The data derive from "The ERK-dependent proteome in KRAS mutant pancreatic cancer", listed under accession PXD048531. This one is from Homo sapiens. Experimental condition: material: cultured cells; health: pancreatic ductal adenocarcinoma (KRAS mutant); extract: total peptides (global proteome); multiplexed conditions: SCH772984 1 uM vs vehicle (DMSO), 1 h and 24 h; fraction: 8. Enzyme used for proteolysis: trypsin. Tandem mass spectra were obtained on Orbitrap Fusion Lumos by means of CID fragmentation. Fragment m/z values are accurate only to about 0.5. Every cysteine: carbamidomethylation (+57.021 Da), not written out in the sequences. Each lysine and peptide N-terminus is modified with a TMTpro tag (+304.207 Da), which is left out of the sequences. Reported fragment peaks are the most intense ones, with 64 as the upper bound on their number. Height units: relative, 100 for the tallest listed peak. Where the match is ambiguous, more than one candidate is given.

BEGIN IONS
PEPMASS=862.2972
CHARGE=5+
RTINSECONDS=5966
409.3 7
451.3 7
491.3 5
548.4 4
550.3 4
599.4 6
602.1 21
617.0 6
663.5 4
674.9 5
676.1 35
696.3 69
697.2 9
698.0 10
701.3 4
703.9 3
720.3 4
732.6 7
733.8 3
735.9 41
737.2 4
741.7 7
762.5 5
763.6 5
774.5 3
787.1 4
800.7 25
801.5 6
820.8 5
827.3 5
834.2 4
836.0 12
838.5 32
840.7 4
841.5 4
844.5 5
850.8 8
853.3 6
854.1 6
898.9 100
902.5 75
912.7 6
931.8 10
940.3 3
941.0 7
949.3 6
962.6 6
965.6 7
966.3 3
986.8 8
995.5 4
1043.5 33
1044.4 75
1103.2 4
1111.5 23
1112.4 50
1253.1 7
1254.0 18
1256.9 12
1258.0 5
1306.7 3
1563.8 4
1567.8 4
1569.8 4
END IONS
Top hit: VLGKPEPAAQPVPESLPGEPEILPQAPANAHLK 99%
Monoisotopic mass: 4306.4511 Da | Precursor mass error: -0.3 ppm | Intensity explained: 49% | Protein match: Protein AATF (AATF, Q9NY61) | Position in protein: 419-451 | Protein's organism: Homo sapiens | Measured neutral mass: 4306.450 Da | Order not fixed by the main ion series: V1-E6, P7-Q10, P11-V12, P13-L16, P17-E19, P20-I22, P24-L32
Annotated peaks: 898.9 [b12 2+] | 902.5 [y14 2+] | 696.3 [y17 3+] | 676.1 [y10 2+] | 1043.5 [y17 2+] | 838.5 [y21 3+] | 800.7 [b10 2+] | 1111.5 [b16 2+] | 1256.9 [y21 2+] | 732.6 [y11 2+] | 1253.1 [b19 2+] | 451.3 [y1] | 617.0 [b6 2+]